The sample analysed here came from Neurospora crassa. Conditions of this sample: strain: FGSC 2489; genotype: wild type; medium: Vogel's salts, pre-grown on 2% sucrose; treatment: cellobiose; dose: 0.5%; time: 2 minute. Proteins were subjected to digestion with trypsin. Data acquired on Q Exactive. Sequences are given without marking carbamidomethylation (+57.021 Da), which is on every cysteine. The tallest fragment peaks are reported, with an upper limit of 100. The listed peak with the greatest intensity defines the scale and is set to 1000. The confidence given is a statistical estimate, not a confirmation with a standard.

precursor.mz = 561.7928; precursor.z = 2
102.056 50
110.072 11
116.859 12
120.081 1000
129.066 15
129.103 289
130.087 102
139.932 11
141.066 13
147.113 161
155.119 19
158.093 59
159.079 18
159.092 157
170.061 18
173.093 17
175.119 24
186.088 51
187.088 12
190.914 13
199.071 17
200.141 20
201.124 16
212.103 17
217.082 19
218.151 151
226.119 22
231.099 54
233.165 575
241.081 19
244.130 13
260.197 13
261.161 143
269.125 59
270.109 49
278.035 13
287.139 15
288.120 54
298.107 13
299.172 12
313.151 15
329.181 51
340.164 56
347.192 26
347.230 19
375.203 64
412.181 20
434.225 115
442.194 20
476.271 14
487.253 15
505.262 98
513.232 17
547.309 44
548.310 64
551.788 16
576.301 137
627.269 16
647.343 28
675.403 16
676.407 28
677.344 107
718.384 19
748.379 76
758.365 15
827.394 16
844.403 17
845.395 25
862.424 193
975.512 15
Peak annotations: imm. E at 102.06 | imm. F at 120.08 | y1-H2O at 129.10 | y1-NH3 at 130.09 | y1 at 147.11 | int. NA-CO at 158.09 | int. AT at 173.09 | int. NA at 186.09 | int. SE-H2O at 199.07 | y2-H2O at 200.14 | y2-NH3 at 201.12 | int. SE at 217.08 | y2 at 218.15 | a2 at 233.17 | y5-H2O++ at 244.13 | b2 at 261.16 | int. ASE-H2O at 270.11 | int. ASE at 288.12 | int. LNA at 299.17 | y3-H2O at 329.18 | y3 at 347.19 | b3 at 375.20 | y4 at 434.23 | y5-H2O at 487.25 | y5 at 505.26 | y6 at 576.30 | y7 at 677.34 | y8 at 748.38 | y9-H2O at 844.40 | y9-NH3 at 845.40 | y9 at 862.42 | y10 at 975.51
Likeliest peptide: FLNATAASEAK
Estimated confidence: near certain, 99%
Alternative assignments: nothing close
Modifications: none
Chemical formula: C49H79N13O17
Calculated monoisotopic mass: 1121.5717 Da
Error: -0.6 ppm
Intensity explained: 79%
Cleavages seen: 10 of 10
Protein: Small ribosomal subunit protein mS45 (mrps35, Q7SHB2)
Residues: 269-279
Taxon: Neurospora crassa
Measured neutral mass: 1121.571 Da
Stretches of unproven order: none